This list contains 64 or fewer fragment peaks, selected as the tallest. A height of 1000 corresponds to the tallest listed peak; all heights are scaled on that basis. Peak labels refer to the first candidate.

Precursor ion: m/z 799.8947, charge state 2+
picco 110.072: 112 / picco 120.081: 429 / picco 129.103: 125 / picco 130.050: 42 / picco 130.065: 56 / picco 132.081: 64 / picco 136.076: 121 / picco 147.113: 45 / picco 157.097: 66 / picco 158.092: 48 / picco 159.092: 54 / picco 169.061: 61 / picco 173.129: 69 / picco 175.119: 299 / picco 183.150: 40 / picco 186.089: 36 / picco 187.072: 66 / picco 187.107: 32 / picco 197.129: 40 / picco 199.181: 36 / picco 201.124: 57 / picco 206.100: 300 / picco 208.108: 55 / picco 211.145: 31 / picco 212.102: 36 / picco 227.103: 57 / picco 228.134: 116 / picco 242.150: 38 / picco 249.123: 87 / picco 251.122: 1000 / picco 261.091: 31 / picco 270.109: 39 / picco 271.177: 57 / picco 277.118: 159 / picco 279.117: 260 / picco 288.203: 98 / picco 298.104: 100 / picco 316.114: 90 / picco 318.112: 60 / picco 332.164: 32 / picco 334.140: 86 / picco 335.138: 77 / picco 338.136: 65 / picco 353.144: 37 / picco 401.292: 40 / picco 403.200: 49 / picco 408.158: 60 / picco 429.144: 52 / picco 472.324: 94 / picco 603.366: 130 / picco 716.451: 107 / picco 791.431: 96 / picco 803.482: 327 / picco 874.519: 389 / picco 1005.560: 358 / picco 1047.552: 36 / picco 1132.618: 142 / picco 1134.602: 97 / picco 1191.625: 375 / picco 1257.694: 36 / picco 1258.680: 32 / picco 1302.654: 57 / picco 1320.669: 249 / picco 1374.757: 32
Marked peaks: 120.081 imm F | 158.092 y1-17 | 169.061 internal EG-18 | 173.129 internal SL-28 | 175.119 y1 | 187.072 internal EG | 201.124 internal SL | 249.123 internal FE-28 | 251.122 a2 | 261.091 internal EM | 271.177 y2-17 | 277.118 internal FE | 279.117 b2 | 288.203 y2 | 298.104 internal EGE-18 | 316.114 internal EGE | 318.112 internal GEM | 332.164 internal SLM | 334.140 internal FEG | 401.292 y3 | 403.200 internal MASL | 408.158 b3 | 472.324 y4 | 603.366 y5 | 716.451 y6 | 803.482 y7 | 874.519 y8 | 1005.560 y9 | 1134.602 y10 | 1191.625 y11 | 1302.654 y12-18 | 1320.669 y12
Candidates, best first:
  MFEGEMASLMAILR, probability 0.99
Modifications: none | Molecular formula: C69H115N17O20S3 | Precursor error: +5.1 ppm | Backbone bonds with an ion: 12 of 13 | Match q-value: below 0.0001 | From protein: protein-ribulosamine 3-kinase (FN3KRP, A0ABI7WIG1) | Residues: 51-64

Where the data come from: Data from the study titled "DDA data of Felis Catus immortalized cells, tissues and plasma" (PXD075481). Species: Felis catus. Conditions of this sample: material: brain tissue; health: healthy. enzyme=trypsin. MS2 spectra: HCD, acquired on Q Exactive HF.